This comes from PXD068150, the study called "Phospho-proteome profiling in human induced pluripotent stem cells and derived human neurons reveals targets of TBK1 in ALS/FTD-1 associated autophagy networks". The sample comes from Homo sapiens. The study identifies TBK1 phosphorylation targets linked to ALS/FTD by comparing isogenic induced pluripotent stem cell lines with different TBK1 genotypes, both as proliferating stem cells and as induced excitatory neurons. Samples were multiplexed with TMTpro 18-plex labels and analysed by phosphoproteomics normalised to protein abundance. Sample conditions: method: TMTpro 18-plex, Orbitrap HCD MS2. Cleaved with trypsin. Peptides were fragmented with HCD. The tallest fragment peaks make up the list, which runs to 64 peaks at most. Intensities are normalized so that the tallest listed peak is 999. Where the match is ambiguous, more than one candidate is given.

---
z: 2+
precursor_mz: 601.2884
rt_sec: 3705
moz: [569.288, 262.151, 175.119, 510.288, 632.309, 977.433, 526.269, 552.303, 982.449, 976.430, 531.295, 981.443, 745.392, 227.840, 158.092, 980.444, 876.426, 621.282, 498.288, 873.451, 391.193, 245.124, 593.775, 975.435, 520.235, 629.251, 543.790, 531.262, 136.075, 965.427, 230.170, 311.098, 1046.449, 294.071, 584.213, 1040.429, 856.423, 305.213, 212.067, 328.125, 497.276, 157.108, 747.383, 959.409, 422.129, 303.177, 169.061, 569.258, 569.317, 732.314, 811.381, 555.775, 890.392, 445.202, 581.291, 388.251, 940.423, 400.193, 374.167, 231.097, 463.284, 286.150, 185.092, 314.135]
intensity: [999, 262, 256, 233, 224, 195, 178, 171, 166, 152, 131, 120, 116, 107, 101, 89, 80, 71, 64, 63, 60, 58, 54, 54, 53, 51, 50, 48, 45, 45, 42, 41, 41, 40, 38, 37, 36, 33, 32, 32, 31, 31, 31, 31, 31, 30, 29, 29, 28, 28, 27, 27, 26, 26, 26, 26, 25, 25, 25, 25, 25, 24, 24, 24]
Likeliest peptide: (+304.21)-M(+15.99)ETEESR 99%
Precursor error: +0.4 ppm
Share of listed intensity explained: 41%
Bond coverage: 5 of 6
Source protein: GTP-binding protein 4 (GTPBP4, Q9BZE4)
Location: 388-394
Protein's organism: Homo sapiens
Observed mass: 1200.562 Da
Residues whose order the peaks leave open: M1-E2
Annotated peaks: 157.108 -> y(1)-H2O; 158.092 -> y(1)-NH3; 175.119 -> y(1); 245.124 -> y(2)-NH3; 262.151 -> y(2); 305.213 -> cleaved tag; 374.167 -> y(3)-NH3; 391.193 -> y(3); 520.235 -> y(4); 569.288 -> precursor-CH4SO++; 581.291 -> b(2); 621.282 -> y(5); 732.314 -> y(6)-H2O; 747.383 -> b(4)-CH4SO; 811.381 -> b(4); 876.426 -> b(5)-CH4SO; 940.423 -> b(5)